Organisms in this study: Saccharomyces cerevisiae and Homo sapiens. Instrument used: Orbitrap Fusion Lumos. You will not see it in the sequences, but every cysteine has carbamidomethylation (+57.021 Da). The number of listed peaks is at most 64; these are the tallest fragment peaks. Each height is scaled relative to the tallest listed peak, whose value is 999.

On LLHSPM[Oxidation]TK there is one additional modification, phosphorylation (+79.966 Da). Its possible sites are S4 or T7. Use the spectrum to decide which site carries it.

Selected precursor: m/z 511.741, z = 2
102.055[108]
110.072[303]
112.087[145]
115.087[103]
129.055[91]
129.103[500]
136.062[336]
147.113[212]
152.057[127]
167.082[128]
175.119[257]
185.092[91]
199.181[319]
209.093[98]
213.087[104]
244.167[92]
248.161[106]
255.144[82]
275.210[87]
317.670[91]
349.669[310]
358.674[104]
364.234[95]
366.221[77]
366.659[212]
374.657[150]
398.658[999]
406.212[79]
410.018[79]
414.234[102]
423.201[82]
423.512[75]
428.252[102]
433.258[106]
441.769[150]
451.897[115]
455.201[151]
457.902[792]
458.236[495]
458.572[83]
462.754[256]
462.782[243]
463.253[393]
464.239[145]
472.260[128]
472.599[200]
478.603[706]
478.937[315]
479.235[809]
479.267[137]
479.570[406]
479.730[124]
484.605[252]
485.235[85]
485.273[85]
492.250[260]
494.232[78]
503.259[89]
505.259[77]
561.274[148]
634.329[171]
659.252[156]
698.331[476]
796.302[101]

LLHS[Phospho]PM[Oxidation]TK, with S4 as the site. S4, not T7, is consistent with y2 at 248.161 and y4 at 492.250.

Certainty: 0.99
Fragment annotation: {"y1": 147.11, "y2": 248.16, "y4": 492.25, "y5": 659.25, "y6": 796.30, "y6^2": 398.66, "y7^2": 455.20, "b3": 364.23, "y1-H2O": 129.10, "y4-CH4SO": 428.25, "y5-H3PO4": 561.27, "y6-H3PO4": 698.33, "y6-H3PO4^2": 349.67, "y6-CH4SO^2": 366.66, "y7-H3PO4^2": 406.21, "y7-CH4SO^2": 423.20, "b4-H3PO4": 433.26, "a2": 199.18, "precursor-H3PO4^2": 462.75, "H immonium": 110.07}